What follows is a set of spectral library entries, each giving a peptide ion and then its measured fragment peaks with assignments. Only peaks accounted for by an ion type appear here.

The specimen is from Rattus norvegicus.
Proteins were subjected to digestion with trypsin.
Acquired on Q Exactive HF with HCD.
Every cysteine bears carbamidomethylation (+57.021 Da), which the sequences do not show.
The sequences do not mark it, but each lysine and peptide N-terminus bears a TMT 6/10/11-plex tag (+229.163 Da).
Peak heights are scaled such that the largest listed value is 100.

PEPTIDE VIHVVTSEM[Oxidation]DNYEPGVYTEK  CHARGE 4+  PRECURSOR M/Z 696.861
110.072; 45 [H immonium] | 136.076; 34 [Y immonium] | 230.171; 89 [whole tag] | 301.245; 13 [a1] |
329.239; 27 [b1] | 376.276; 100 [y1] | 487.306; 8 [y2-H2O] | 505.319; 43 [y2] |
511.788; 14 [y7++] | 579.386; 8 [b3] | 606.369; 24 [y3] | 678.854; 10 [b10++] |
735.874; 15 [b11++] | 769.431; 31 [y4] | 777.516; 9 [b5] | 817.411; 14 [b12++] |
1022.565; 14 [y7]
Chance of being right: 99%

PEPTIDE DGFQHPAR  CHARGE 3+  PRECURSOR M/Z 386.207
101.072; 12 [Q immonium] | 110.072; 100 [H immonium] | 112.087; 6 [R-NH3 immonium] | 120.081; 18 [F immonium] |
141.102; 3 [internal-PA-CO] | 157.109; 1 [y1-H2O] | 158.093; 10 [y1-NH3] | 169.098; 3 [internal-PA] |
172.108; 4 [y3++] | 175.119; 43 [y1] | 229.130; 2 [y2-NH3] | 230.171; 22 [whole tag] |
235.119; 2 [internal-HP] | 240.638; 5 [y4++] | 246.157; 6 [y2] | 325.198; 4 [y3-H2O] |
326.181; 6 [y3-NH3] | 343.210; 73 [y3] | 345.197; 10 [b1] | 374.228; 2 [a2] |
380.534; 2 [p-NH3+++] | 402.219; 17 [b2] | 407.705; 2 [b5++] | 480.269; 14 [y4] |
521.295; 10 [a3] | 549.288; 22 [b3] | 591.297; 3 [y5-NH3] | 649.356; 10 [a4] |
677.348; 29 [b4]
Chance of being right: 99%

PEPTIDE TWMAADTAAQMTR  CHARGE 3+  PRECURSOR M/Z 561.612
101.071; 9 [Q immonium] | 104.053; 5 [M immonium] | 158.092; 3 [y1-NH3] | 175.119; 18 [y1] |
230.171; 100 [whole tag] | 259.138; 3 [y2-NH3] | 276.168; 4 [y2] | 331.217; 8 [b1] |
407.208; 7 [y3] | 517.296; 10 [b2] | 535.266; 11 [y4] | 606.304; 31 [y5] |
648.340; 31 [b3] | 677.339; 15 [y6] | 719.375; 26 [b4] | 762.418; 4 [a5] |
778.394; 7 [y7] | 790.416; 9 [b5] | 875.405; 4 [y8-H2O] | 893.409; 5 [y8] |
905.439; 10 [b6] | 988.467; 4 [b7-H2O]
Chance of being right: 99%